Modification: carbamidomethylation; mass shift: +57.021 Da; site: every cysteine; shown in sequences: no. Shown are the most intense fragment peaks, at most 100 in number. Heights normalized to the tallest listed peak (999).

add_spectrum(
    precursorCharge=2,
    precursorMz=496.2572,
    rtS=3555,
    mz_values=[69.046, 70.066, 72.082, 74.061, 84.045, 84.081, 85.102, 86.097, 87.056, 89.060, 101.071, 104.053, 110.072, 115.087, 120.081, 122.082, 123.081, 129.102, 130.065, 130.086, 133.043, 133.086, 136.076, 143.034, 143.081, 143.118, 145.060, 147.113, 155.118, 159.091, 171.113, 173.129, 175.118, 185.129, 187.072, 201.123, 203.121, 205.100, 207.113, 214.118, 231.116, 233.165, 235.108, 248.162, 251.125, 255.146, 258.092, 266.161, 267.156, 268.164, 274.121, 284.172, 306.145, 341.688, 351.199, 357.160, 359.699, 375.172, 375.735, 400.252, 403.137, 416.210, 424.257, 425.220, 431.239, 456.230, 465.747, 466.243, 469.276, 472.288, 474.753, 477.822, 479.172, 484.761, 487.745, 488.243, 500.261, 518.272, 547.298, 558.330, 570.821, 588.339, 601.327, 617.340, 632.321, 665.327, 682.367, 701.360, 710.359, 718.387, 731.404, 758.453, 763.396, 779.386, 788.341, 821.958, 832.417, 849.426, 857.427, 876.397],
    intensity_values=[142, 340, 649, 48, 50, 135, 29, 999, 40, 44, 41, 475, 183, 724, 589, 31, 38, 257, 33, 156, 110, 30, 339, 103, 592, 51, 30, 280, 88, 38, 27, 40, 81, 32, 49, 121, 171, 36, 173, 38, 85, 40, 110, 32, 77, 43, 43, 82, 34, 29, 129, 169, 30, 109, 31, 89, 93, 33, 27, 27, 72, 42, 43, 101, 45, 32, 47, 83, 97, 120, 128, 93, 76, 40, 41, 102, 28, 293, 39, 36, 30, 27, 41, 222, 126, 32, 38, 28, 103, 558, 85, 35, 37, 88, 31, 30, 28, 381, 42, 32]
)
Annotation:
ion	m/z
y1+ +K	147.113
y2+ +H	284.172
y3+ +F	431.239
y4+ +S	518.272
y5+ +V	617.340
y6+ +T	718.387
y6++	359.699
y7+ +M	849.426
y7++	425.220
b1+ +[Carbamyl]-V	143.081
b2+ +M	274.121
b3+ +T	375.172
y1-H2O+	129.102
y1-NH3+	130.086
y2-H2O+	266.161
y4-H2O+	500.261
y4-NH3++	251.125
y6-NH3+	701.360
y7-H2O++	416.210
b3-H2O+	357.160
b4-H2O+	456.230
a1+	115.087
p-NH3++	487.745
int TV-CO	173.129
int TV	201.123
int SF-CO	207.113
int SF	235.108
imm. V	72.082
imm. T	74.061
imm. K-NH3	84.081
imm. M	104.053
imm. H	110.072
imm. F	120.081
Candidate: [Carbamyl]-VMTVSFHK [99%]
Mods: carbamylation on the N-terminus | Molecular formula: C44H70N12O12S | Precursor mass error: +4.2 ppm | Explained intensity: 57% | Backbone bonds with an ion: 7 of 7 | Measured neutral mass: 990.500 Da

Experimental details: Species: Homo sapiens. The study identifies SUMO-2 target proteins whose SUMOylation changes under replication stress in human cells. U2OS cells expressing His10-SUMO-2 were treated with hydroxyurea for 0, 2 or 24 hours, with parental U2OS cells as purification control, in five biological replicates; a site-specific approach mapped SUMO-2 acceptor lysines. Sample conditions: strain: U2OS; treatment: untreated; time: 0 h; extract: His10-SUMO-2 conjugate purification (denaturing). Digestion enzyme: trypsin. Peptides were fragmented with HCD.